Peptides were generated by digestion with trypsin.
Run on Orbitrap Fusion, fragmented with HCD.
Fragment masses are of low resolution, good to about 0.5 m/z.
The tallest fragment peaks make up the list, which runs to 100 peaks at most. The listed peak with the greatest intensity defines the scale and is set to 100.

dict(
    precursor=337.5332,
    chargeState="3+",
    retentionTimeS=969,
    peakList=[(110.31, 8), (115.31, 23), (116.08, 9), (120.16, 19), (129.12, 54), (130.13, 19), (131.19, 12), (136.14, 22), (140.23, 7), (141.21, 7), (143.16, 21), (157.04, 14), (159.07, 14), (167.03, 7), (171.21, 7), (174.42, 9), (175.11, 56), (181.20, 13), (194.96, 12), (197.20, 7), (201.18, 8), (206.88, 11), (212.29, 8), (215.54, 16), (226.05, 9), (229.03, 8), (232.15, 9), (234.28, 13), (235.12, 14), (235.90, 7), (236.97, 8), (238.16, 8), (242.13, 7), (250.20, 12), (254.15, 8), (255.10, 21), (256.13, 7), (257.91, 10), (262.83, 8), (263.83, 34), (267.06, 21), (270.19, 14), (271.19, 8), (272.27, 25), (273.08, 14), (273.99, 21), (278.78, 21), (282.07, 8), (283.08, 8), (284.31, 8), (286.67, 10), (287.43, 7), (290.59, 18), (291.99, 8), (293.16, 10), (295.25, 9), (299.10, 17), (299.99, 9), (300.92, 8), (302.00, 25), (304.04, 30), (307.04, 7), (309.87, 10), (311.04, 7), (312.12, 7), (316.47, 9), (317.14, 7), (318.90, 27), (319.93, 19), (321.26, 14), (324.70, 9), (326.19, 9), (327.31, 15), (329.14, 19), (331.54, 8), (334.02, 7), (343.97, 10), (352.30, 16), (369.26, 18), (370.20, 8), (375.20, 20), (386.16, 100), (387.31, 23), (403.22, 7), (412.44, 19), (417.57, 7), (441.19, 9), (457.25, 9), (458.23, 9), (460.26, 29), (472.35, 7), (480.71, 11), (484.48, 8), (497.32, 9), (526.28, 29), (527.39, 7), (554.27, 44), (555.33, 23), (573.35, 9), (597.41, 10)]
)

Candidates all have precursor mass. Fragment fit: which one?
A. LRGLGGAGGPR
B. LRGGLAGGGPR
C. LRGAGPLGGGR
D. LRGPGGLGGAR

A fits best.

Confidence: 99%
Peaks accounted for:
157.04 → y(1)-H2O
175.11 → y(1)
242.13 → a(2)
254.15 → y(2)-H2O
255.10 → y(2)-NH3
270.19 → b(2)
304.04 → b(7)-H2O^2+
329.14 → y(3)
386.16 → y(4)
387.31 → y(4) iso1
457.25 → y(5)
497.32 → b(5)
554.27 → b(6)